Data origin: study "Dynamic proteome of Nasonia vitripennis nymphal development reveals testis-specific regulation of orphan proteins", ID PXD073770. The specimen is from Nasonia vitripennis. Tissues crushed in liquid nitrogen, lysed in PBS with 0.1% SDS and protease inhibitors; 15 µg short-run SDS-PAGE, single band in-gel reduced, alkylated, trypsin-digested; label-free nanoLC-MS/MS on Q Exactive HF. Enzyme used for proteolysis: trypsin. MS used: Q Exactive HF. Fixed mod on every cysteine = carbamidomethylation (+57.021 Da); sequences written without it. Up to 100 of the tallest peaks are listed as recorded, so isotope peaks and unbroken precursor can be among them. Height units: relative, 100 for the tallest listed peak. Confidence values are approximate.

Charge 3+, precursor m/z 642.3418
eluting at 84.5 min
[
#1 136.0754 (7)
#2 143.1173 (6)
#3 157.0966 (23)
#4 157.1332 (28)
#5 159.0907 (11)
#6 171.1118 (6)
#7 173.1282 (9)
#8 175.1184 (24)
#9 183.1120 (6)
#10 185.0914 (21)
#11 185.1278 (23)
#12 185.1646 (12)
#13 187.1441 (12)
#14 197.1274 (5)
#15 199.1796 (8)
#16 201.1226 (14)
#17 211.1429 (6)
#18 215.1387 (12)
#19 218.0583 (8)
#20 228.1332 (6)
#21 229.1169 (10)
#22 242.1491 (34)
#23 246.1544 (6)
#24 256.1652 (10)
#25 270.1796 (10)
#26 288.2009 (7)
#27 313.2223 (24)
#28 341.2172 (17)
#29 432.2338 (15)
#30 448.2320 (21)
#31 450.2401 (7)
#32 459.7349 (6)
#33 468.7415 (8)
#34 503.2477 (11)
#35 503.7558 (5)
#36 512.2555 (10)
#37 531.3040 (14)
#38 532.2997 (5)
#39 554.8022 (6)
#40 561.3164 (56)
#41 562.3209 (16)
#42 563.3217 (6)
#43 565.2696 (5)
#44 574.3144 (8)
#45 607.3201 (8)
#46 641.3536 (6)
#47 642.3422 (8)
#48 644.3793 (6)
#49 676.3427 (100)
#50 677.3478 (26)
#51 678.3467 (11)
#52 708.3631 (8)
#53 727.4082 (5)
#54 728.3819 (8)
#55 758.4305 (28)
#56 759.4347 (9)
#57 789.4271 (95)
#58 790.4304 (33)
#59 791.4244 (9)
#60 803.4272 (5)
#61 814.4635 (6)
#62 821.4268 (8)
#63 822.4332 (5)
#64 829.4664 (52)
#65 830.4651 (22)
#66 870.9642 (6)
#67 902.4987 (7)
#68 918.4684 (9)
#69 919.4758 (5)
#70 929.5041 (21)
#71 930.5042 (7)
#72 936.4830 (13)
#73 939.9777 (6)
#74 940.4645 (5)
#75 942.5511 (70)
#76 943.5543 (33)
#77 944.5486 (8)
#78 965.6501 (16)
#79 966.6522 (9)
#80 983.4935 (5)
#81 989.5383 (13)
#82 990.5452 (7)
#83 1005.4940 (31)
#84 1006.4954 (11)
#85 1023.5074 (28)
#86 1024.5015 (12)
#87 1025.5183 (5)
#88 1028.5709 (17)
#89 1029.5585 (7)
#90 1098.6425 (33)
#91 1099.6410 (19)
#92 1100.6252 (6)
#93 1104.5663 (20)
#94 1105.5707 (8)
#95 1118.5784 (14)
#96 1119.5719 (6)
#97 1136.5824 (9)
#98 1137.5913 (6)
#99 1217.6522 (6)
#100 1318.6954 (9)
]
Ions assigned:
  175.1184 y1 +R
  288.2009 y2 +L
  448.2320 y3 +C
  561.3164 y4 +L
  676.3427 y5 +D
  789.4271 y6 +L
  989.5383 y8 +SI
  1104.5663 y9 +D
  1217.6522 y10 +I
  1318.6954 y11 +T
  728.3819 y12^2+ +H
  870.9642 y15^2+ +SVV
  185.0914 b2 +SP
  607.3201 b6
  708.3631 b7 +T
  936.4830 b9 +ID
  468.7415 b9^2+
  1023.5074 b10 +S
  512.2555 b10^2+
  1136.5824 b11 +I
  918.4684 b9-H2O
  459.7349 b9-H2O^2+
  1005.4940 b10-H2O
  503.2477 b10-H2O^2+
  1118.5784 b11-H2O
  157.0966 a2
  642.3422 parent^3+
  173.1282 internal SI-CO
  183.1120 internal SI-H2O
  187.1441 internal TI-CO
  197.1274 internal TI-H2O
  201.1226 internal SI
  215.1387 internal TI
  229.1169 internal ID
  562.3209 y4 isotope
  563.3217 y4 2nd isotope
  677.3478 y5 isotope
  678.3467 y5 2nd isotope
  790.4304 y6 isotope
  919.4758 b9-H2O isotope
  990.5452 y8 isotope
  1006.4954 b10-H2O isotope
  1105.5707 y9 isotope
  1119.5719 b11-H2O isotope
  1137.5913 b11 isotope
Matches:
1. SPSVVHTIDSILDLCLR: almost certain, 99%
Modified residues: only the fixed ones; Precursor error: -2.7 ppm; Backbone bonds with an ion: 13 of 16; Protein match: AIMP2 thioredoxin-like domain-containing protein (100121495, A0A7M7LKF4); Position in protein: 229-245; Observed mass: 1924.004 Da; Order not fixed by the main ion series: S1-P2, S3-V5
Likely interfering peptide: ALGVLANLVWAR [z=2] - b2 185.1278, b3 242.1491, y2 246.1544, b4 341.2172, y3 432.2338, y4 531.3040, y6 758.4305, y7 829.4664, y8 942.5511, y10 1098.6425